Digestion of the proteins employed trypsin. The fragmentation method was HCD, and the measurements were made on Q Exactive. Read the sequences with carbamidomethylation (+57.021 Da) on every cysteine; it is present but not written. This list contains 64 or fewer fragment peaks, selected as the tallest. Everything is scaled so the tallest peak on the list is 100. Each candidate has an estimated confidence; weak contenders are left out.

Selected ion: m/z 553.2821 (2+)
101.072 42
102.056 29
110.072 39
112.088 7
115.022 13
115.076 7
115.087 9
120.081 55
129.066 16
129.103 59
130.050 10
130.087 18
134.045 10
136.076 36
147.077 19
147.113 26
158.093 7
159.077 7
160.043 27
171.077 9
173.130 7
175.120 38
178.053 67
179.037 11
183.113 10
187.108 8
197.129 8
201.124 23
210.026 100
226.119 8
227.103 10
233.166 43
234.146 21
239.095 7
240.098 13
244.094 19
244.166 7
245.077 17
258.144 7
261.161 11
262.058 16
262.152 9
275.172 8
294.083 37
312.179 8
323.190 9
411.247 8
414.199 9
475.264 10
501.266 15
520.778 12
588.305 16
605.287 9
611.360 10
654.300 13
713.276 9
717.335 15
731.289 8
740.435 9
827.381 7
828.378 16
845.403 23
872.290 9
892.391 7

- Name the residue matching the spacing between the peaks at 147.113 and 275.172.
  The distance between the peaks is 128.059, which fits the residue mass of glutamine (Q), 128.059.

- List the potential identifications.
  1) LFQESPEQK (0.99)

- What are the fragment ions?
  129.103 (y1-H2O); 120.081 (immonium F); 233.166 (a2); 101.072 (immonium Q); 102.056 (immonium E); 147.113 (y1); 845.403 (y7); 130.087 (y1-NH3); 828.378 (y7-NH3); 588.305 (y5); 717.335 (y6); 501.266 (y4); 261.161 (b2); 414.199 (y7-H2O^2); 605.287 (b5); 275.172 (y2); 258.144 (y2-NH3); 827.381 (y7-H2O)

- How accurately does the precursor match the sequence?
  The theoretical value, m/z 553.2798, yields a relative error of +4.1 ppm.